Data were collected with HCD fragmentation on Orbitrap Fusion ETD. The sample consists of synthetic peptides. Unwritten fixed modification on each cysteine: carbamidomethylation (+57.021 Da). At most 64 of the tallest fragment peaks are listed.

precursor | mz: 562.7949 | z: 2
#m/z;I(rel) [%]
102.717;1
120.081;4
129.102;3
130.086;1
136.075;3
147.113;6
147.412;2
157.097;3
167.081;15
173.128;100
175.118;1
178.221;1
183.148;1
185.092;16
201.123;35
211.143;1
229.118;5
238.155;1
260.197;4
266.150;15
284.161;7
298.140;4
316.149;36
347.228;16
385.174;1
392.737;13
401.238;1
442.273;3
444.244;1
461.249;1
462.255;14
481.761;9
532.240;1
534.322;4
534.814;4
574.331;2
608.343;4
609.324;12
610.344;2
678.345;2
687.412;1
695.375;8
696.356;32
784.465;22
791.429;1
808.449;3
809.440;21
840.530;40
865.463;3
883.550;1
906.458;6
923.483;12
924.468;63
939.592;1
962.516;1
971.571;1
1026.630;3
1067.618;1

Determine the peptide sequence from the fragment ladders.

The precursor's neutral mass is 1123.575 Da, given m/z 562.7949 and charge 2+.

The y ladder begins at 19.018 (water plus a proton) and is read from the C-terminus:
y1 147.113: +128.095 = K
y2 260.197: +113.084 = L/I
y3 347.228: +87.031 = S
y4 462.255: +115.027 = perhaps D
y5 609.324: +147.069 = F
y6 696.356: +87.032 = S
y7 809.440: +113.084 = L/I
y8 924.468: +115.028 = D
What is left from the last y ion to MH+: 200.11 = possibly L/I + S, or T + V

b ions, from the N-terminus, starting at a proton (1.007):
b2 201.123: +200.116 = possibly L/I + S, or T + V
b3 316.149: +115.026 = D

Together the steps give {200.116}DLSF{115.027}SLK, with each open stretch written as its mass. L is written for L/I.

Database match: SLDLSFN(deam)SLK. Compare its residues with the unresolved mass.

200.116 = SL (calculated 200.116)
115.027 = N(deam) (calculated 115.027)
Its calculated mass is 1123.576 Da, and the precursor gives 1123.575.

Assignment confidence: 0.99
Peak identities: Imm-F = 120.081 | y1-H2O = 129.102 | y1-NH3 = 130.086 | y1 = 147.113 | a2 = 173.128 | b2 = 201.123 | internal LD = 229.118 | y2 = 260.197 | b3-H2O = 298.140 | b3 = 316.149 | y3 = 347.228 | y4-H2O = 444.244 | y4 = 462.255 | y5 = 609.324 | y6-H2O = 678.345 | y6 = 696.356 | y7-H2O = 791.429 | y7 = 809.440 | y8-H2O = 906.458 | y8 = 924.468